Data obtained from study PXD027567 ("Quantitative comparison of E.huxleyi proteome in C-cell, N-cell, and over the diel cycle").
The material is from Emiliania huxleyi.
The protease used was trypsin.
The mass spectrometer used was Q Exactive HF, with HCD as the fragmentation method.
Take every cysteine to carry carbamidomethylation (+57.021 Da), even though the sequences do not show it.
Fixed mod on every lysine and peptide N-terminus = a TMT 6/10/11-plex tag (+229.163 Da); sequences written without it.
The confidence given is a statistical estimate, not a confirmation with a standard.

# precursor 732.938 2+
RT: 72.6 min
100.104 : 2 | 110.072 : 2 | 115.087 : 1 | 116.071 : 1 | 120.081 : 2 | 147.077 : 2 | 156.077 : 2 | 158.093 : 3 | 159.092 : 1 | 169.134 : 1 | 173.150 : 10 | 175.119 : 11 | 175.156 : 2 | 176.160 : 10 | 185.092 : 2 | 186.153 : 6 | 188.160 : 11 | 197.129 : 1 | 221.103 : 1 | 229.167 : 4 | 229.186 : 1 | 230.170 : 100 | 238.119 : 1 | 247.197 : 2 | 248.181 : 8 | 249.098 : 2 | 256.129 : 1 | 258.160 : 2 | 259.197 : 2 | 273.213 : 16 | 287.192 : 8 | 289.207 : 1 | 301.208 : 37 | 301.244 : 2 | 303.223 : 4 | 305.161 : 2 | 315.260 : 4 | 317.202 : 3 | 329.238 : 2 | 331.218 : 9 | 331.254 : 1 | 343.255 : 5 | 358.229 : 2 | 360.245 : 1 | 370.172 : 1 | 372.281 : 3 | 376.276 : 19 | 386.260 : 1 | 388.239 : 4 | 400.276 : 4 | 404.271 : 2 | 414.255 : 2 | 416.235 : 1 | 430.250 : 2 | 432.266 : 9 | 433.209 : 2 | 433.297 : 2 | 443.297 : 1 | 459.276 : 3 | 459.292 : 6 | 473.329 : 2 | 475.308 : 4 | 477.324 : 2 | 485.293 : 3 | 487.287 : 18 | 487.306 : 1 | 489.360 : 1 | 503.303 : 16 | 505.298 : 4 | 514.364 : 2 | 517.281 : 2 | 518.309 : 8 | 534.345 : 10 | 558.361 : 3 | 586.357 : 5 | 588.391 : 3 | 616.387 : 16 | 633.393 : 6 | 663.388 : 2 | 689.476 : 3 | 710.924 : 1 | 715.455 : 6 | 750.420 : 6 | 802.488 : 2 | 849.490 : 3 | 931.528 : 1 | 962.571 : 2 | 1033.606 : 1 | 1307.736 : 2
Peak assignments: tag ion at 230.17, a1 at 303.22, b1 at 331.22, y1 at 376.28, a2 at 404.27, b2-H2O at 414.26, b2 at 432.27, a3 at 475.31, y2 at 477.32, b3-H2O at 485.29, b3 at 503.30, y3 at 534.35, a4 at 588.39, b4 at 616.39, y4 at 663.39, b5 at 715.46, y5 at 750.42, b6 at 802.49, y6 at 849.49, b7 at 931.53, y7 at 962.57, y8 at 1033.61
ID: TTALVSEGTK [confident]
Calculated monoisotopic mass: 1463.8601 Da
Bonds covered: 9 of 9
Observed mass: 1463.861 Da
Order not fixed by the main ion series: none